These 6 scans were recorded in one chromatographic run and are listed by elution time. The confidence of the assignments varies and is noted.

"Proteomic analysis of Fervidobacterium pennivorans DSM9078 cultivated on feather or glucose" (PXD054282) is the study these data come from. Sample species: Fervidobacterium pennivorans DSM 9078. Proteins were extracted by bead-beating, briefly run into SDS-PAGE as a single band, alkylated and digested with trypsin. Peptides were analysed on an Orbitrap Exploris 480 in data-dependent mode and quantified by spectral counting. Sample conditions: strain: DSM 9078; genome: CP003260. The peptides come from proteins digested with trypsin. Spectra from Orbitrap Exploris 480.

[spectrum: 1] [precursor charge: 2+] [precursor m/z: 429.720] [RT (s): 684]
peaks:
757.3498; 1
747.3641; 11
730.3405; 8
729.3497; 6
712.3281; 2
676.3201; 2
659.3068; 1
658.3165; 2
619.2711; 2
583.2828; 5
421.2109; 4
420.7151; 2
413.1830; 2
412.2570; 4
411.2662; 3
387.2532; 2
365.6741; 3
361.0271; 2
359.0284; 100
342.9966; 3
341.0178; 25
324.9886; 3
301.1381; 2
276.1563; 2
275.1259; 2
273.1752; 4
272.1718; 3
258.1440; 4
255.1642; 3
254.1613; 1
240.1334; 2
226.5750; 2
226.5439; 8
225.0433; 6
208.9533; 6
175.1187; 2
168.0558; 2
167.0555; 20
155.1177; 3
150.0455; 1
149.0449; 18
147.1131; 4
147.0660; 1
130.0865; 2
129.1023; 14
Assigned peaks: [(147.11, "y1 +K"), (659.31, "y5"), (730.34, "y6 +A"), (365.67, "y6++"), (712.33, "b6"), (129.10, "y1-H2O"), (130.09, "y1-NH3"), (420.72, "parent-H2O++"), (421.21, "parent-NH3++")]
Assignment: KAFDYSK
ID confidence: 30%

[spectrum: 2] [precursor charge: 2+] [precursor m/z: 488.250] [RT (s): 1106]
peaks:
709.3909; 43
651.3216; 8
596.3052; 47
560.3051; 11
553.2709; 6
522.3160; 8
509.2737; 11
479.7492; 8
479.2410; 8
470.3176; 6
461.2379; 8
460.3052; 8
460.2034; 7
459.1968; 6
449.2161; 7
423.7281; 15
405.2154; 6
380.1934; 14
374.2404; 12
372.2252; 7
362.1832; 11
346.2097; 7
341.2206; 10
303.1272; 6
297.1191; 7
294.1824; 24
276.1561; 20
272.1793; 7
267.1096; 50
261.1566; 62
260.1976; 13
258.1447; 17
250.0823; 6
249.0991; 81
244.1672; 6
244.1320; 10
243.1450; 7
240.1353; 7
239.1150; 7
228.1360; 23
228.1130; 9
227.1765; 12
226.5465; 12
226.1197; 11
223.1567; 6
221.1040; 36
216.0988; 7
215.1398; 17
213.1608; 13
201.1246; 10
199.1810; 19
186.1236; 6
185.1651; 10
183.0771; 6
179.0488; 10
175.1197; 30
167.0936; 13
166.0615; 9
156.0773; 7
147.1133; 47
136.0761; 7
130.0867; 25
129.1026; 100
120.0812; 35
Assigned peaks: [(147.11, "y1 +K"), (294.18, "y2 +F"), (509.27, "y4 +SQ"), (596.31, "y5 +S"), (709.39, "y6 +I"), (423.73, "y7++ +H"), (267.11, "b2 +EH"), (380.19, "b3 +I"), (129.10, "y1-H2O"), (130.09, "y1-NH3"), (405.22, "y3-NH3"), (249.10, "b2-H2O"), (362.18, "b3-H2O"), (449.22, "b4-H2O"), (239.12, "a2"), (479.24, "parent-H2O++"), (120.08, "F immonium")]
Assignment: EHISSQFK
ID confidence: 95%
Molecular formula: C43H66N12O14 | Calculated monoisotopic mass: 974.4821 Da | Residues the ladder does not order: S5-Q6

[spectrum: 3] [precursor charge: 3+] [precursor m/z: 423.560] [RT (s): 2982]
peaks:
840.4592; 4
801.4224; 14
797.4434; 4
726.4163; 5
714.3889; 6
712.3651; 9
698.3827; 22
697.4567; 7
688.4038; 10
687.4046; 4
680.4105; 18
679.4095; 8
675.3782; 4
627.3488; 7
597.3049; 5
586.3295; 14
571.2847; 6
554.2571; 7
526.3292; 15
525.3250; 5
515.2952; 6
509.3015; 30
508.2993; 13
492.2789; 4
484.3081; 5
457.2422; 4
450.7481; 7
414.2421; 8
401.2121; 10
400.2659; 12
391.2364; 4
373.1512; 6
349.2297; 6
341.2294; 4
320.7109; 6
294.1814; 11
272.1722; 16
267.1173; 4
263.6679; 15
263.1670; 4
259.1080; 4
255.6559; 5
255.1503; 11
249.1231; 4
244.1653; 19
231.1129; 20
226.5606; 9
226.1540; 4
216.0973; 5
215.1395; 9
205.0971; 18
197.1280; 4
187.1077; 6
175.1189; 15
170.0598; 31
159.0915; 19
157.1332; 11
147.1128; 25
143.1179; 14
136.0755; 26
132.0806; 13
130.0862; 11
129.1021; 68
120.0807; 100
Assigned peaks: [(147.11, "y1 +K"), (244.17, "y2 +P"), (492.28, "y4 +FT"), (712.37, "y6 +GY"), (840.46, "y7 +K"), (129.10, "y1-H2O"), (130.09, "y1-NH3"), (226.15, "y2-H2O"), (597.30, "b5-NH3"), (272.17, "a2"), (120.08, "F immonium"), (136.08, "Y immonium"), (159.09, "W immonium")]
Assignment: WLEKGYFTPK
ID confidence: 90%
Molecular formula: C63H89N13O15 | Calculated monoisotopic mass: 1267.6601 Da | Residues the ladder does not order: W1-E3, G5-Y6, F7-T8

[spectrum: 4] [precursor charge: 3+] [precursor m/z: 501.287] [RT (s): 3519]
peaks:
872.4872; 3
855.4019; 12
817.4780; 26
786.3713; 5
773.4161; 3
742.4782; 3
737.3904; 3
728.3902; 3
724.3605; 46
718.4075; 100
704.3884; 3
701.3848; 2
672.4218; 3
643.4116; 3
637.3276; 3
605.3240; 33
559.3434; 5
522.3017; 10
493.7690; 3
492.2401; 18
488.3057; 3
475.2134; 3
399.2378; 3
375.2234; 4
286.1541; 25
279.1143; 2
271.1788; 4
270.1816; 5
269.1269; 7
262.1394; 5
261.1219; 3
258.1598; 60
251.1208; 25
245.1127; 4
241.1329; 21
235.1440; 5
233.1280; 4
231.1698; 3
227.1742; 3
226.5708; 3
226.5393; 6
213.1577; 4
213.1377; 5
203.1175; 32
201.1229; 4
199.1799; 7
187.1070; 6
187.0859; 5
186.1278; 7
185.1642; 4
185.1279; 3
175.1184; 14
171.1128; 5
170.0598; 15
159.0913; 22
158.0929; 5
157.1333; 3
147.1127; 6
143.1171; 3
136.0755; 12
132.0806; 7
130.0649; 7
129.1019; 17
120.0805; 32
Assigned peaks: [(147.11, "y1 +K"), (262.14, "y2 +D"), (375.22, "y3 +I"), (488.31, "y4 +I"), (559.34, "y5 +A"), (672.42, "y6 +L"), (701.38, "b7"), (129.10, "y1-H2O"), (245.11, "y2-NH3")]
Assignment: VKLSDGTELAIIDK
ID confidence: 90%
Molecular formula: C66H116N16O23 | Calculated monoisotopic mass: 1500.8399 Da | Residues the ladder does not order: V1-T7
Probable second peptide in the scan: WVIISTER, 2+, precursor 502.28. Ions: y1 175.12, b2 286.15, b3 399.24, y4 492.24, y5 605.32, y6 718.41, y7 817.48

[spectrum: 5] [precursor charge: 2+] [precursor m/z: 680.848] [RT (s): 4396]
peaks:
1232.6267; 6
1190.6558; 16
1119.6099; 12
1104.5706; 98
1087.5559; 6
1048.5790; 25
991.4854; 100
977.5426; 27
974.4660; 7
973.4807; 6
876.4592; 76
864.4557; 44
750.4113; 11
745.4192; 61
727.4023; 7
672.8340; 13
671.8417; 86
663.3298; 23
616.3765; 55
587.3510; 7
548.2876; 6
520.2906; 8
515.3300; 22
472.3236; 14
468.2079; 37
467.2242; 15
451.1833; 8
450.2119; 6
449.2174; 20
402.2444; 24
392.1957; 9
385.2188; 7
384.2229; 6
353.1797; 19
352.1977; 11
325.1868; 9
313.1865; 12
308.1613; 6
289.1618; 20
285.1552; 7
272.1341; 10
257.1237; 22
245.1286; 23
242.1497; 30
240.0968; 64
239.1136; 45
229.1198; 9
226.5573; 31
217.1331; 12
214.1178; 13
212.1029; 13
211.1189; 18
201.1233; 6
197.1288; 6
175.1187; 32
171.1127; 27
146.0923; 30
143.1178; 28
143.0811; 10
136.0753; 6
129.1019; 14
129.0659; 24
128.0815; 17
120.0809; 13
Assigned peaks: nothing assigned
Assignment: no confident match
A peptide near this m/z would explain some peaks: AVAAAINYDALIR, 2+, precursor 680.88. Ions: b2 171.11, y1 175.12, b3 242.15, b4 313.19, b5 384.22, y4 472.32, y5 587.35, y6 750.41, y7 864.46, y8 977.54, y9 1048.58, y10 1119.61, y11 1190.66

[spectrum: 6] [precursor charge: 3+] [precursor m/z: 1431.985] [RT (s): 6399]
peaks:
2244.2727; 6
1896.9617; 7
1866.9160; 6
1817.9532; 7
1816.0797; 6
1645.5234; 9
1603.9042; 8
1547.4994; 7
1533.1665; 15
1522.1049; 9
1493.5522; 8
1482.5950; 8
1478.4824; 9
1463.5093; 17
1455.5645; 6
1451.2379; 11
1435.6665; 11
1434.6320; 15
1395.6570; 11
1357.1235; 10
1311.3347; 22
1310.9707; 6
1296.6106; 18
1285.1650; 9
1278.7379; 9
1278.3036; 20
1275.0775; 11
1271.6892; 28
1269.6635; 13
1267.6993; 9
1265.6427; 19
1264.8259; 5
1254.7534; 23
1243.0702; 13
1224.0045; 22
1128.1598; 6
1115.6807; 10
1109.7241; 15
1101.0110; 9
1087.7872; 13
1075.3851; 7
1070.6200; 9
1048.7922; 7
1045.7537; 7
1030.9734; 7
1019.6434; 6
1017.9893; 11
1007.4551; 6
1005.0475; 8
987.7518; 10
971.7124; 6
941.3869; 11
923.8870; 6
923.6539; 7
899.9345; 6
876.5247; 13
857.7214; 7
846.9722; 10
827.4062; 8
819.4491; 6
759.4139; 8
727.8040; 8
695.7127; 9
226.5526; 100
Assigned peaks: nothing assigned
Assignment: not identified